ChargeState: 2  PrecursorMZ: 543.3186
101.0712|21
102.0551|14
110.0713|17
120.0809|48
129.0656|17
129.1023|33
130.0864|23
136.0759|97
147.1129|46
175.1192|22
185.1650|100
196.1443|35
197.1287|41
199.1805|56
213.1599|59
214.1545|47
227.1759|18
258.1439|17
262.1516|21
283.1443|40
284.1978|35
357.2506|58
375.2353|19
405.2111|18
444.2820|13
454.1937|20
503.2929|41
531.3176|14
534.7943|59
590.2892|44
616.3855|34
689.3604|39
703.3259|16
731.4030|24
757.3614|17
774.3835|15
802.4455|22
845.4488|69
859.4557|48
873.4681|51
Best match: IVALVGQSGGGK
Reliability: firm, 99%
Not ruled out: none close
Mods: none | Chemical formula: C47H84N14O15 | Theoretical neutral mass: 1084.6241 Da | Explained intensity: 31% | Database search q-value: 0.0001 | Precursor neutral mass: 1084.623 Da | Residues the ladder does not order: I1-V2, G6-Q7, S8-G11
Interpreted peaks: y1 at 147.1129; y5 at 405.2111; y7 at 590.2892; y8 at 689.3604; y9 at 802.4455; b2 at 213.1599; b3 at 284.1978; y1-H2O at 129.1023; y1-NH3 at 130.0864; a2 at 185.1650; immonium Q at 101.0712

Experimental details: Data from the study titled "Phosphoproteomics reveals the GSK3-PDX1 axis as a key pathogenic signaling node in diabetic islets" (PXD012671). Organisms in this study: Homo sapiens and Mus musculus. Sample details: material: pancreatic islets. The proteins underwent trypsin digestion. Acquisition details: instrument Q Exactive, fragmentation HCD.